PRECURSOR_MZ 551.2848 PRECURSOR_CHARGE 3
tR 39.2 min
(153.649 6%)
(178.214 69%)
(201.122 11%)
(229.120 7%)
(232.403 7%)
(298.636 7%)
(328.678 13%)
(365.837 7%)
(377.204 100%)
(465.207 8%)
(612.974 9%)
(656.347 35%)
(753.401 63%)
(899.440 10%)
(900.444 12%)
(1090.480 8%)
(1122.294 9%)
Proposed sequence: VEEK[GG]EGIPPQQQR (prob. 0.90)
Modified residues: a diglycine remnant of ubiquitin on K4; Chemical formula: C69H114N22O25; Precursor error: +0.0 ppm; Matched intensity: 63%; From protein: Ubiquitin-like protein NEDD8 (NEDD8, Q15843)
Annotated peaks: [(201.122, "a2+"), (229.120, "b2+"), (328.678, "y5++"), (377.204, "y6++"), (656.347, "y5+"), (753.401, "y6+"), (899.440, "b7+")]

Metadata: Organism: Homo sapiens. Sample details: strain: HEK293T; material: cells; genotype: mysterin ATPase mutant (K2426A/K2775A) overexpression; extract: K-ε-GG ubiquitin remnant peptide enrichment. For digestion, trypsin was used. Acquisition details: instrument Orbitrap Fusion Lumos, fragmentation HCD.